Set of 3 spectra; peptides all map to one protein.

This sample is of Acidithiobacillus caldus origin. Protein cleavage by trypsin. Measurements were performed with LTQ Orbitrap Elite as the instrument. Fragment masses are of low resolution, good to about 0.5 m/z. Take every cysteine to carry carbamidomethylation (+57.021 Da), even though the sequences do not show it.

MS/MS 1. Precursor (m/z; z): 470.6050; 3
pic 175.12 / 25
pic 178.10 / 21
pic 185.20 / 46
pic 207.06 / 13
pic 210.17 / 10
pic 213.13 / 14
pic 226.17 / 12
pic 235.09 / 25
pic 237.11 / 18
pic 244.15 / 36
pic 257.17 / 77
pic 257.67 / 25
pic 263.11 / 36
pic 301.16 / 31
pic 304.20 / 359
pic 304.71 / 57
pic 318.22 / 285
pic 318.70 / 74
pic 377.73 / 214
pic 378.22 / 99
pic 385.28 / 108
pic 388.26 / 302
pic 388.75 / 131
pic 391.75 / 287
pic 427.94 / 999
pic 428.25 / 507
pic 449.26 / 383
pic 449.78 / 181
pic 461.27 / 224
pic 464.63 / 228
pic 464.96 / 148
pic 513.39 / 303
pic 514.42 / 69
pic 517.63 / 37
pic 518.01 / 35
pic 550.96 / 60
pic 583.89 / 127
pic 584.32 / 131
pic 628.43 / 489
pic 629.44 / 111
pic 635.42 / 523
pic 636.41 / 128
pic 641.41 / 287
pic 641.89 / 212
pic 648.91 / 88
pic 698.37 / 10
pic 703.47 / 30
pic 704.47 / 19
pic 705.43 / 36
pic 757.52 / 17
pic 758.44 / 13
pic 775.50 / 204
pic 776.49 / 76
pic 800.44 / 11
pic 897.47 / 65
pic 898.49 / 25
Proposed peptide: LVREHFDLRPK
Confidence: 0.99
Other possibilities: none
Identified fragments: y2 at 244.15, y4^2+ at 257.17, b5^2+ at 318.22, y6^2+ at 388.26, b6^2+ at 391.75, b7^2+ at 449.26, prec-H2O^3+ at 464.63, y4 at 513.39, y4 13C at 514.42, b9^2+ at 584.32, y5 at 628.43, y5 13C at 629.44, b5 at 635.42, b5 13C at 636.41, y10^2+ at 648.91, y6 at 775.50, y6 13C at 776.49, b7 at 897.47, b7 13C at 898.49

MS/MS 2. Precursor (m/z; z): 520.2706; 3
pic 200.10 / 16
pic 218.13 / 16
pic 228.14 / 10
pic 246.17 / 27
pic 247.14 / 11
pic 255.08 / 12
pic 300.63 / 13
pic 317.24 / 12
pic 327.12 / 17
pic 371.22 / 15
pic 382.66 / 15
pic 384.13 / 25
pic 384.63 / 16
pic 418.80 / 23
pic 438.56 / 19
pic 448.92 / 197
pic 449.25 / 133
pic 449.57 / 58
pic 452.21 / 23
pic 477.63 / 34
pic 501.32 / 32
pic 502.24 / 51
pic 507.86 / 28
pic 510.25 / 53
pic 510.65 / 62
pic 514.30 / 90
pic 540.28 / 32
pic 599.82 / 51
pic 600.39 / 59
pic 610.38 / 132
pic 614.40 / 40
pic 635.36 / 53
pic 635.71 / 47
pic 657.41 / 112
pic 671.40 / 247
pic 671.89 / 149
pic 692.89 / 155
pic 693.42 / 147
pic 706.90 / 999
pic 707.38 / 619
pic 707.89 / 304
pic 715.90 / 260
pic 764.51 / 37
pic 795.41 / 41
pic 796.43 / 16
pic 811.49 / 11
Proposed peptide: VDRSSSYAGRYVAK
Confidence: 0.99
Other possibilities: none
Identified fragments: y12^3+ at 448.92, y9^2+ at 507.86, prec-H2O^3+ at 514.30, b10^2+ at 540.28, b6-H2O at 614.40, b12^2+ at 671.40, y6 at 693.42, b13^2+ at 706.90, y7 at 764.51, b7 at 795.41, b7 13C at 796.43

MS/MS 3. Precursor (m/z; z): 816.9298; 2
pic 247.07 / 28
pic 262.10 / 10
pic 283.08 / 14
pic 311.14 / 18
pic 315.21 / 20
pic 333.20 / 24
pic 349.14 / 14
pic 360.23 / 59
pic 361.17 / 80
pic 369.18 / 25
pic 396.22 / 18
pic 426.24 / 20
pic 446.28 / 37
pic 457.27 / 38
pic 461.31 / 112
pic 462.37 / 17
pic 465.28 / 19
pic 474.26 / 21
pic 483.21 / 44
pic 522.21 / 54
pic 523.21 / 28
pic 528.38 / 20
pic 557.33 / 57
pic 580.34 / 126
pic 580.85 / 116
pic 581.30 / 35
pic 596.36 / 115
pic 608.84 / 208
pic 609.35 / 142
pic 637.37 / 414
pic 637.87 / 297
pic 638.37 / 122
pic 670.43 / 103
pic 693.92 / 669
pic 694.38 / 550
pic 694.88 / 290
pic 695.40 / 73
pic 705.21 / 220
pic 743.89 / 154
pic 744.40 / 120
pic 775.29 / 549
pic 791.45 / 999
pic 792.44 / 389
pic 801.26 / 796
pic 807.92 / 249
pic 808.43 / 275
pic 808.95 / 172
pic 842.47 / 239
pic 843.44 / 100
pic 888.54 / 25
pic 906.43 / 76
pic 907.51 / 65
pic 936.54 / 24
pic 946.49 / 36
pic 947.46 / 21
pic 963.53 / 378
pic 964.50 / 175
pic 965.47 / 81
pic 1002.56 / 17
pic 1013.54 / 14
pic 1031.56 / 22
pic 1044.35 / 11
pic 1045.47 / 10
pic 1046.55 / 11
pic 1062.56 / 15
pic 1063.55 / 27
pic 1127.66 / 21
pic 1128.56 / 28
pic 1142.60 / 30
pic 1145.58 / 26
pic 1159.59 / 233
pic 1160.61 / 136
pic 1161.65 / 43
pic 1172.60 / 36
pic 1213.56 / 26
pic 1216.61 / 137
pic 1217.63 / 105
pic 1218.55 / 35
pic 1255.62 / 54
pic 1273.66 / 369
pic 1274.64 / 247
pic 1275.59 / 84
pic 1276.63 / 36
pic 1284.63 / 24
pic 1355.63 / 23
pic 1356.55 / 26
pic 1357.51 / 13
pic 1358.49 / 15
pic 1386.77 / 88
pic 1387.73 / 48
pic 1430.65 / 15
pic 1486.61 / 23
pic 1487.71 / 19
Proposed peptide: FVIGGPVGDCGLTGRK
Confidence: 0.99
Other possibilities: none
Identified fragments: b2 at 247.07, a5 at 446.28, b5-NH3 at 457.27, y4 at 461.31, y4 13C at 462.37, b5 at 474.26, y5-NH3 at 557.33, y11^2+ at 580.34, y12^2+ at 608.84, y13^2+ at 637.37, b7 at 670.43, y14^2+ at 693.92, b15^2+ or y15^2+ at 743.89, y7 at 791.45, y7 13C at 792.44, prec-H2O^2+ at 807.92, b9 at 842.47, b9 13C at 843.44, y8-H2O at 888.54, y8 at 906.43, y9-NH3 at 946.49, y9-NH3 13C at 947.46, y9 at 963.53, y9 13C at 964.50, b10 at 1002.56, a11 at 1031.56, y11-NH3 at 1142.60, y11 at 1159.59, y11 13C at 1160.61, b12 at 1172.60, y12 at 1216.61, y12 13C at 1217.63, y13 at 1273.66, y13 13C at 1274.64, y14 at 1386.77, y14 13C at 1387.73

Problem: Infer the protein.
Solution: S-adenosylmethionine synthase (metK, A0A1E7YYR9).

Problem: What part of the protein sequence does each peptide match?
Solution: FVIGGPVGDCGLTGRK (234-249), VDRSSSYAGRYVAK (274-287), LVREHFDLRPK (332-342).

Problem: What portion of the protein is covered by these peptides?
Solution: 41 out of 389 residues (11%).